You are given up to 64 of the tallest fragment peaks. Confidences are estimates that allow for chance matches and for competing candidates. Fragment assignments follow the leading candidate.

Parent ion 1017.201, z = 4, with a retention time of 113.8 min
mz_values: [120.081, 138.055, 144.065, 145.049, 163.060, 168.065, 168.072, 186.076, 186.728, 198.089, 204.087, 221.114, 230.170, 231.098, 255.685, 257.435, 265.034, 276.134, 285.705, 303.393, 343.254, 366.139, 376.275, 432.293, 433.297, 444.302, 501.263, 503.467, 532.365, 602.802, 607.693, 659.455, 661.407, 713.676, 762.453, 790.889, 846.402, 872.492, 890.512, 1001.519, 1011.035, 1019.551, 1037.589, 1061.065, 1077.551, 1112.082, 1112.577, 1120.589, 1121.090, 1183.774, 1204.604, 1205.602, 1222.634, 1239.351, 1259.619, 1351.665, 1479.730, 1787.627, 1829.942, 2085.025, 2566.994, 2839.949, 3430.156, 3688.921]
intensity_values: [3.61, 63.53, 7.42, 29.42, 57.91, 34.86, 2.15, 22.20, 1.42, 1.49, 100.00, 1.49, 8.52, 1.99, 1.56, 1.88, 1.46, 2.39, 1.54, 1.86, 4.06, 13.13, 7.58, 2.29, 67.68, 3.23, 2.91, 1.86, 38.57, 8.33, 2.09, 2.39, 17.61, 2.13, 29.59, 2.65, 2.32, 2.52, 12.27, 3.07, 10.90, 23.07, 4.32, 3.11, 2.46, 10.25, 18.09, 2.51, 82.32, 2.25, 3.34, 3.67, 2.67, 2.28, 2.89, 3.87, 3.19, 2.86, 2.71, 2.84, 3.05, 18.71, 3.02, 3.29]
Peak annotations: 376.275 -> y1, 433.297 -> y2, 532.365 -> y3, 661.407 -> y4, 762.453 -> y5, 890.512 -> y6, 1037.589 -> y7, 343.254 -> b1, 444.302 -> b2, 1001.519 -> b7, 1259.619 -> b9-NH3, 138.055 -> ox HexNAc fragment, 144.065 -> ox HexNAc fragment, 168.065 -> ox HexNAc-2H2O, 186.076 -> ox HexNAc-H2O, 204.087 -> ox HexNAc, 366.139 -> ox HexHexNAc, 1019.551 -> Y0++, 1121.090 -> Y1++, 1222.634 -> Y2++, 231.098 -> int. TE, 276.134 -> int. QF, 120.081 -> imm F, 230.170 -> tag ion
Likeliest peptide: [TMT6plex]-LTN[Glycan:HexNAc2Hex10]NSNQFQTEVGK[TMT6plex] via the M+1 peak (90%)
Modifications: a TMT 6/10/11-plex tag on the N-terminus, an N-glycan of composition HexNAc2Hex10 on N3 and a TMT 6/10/11-plex tag on K14
Matched intensity: 70%
Backbone bonds with an ion: 9 of 13
Protein: Integrin beta-2 (ITGB2, P05107)
Organism: Homo sapiens
Measured neutral mass: 4064.775 Da (M+1 peak)

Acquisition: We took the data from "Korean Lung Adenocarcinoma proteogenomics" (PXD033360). Sample from Homo sapiens. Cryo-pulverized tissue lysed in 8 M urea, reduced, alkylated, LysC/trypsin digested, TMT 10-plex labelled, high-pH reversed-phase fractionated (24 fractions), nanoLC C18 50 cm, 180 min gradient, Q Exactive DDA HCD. The protein sample was treated with trypsin for digestion. Acquisition: HCD on Q Exactive.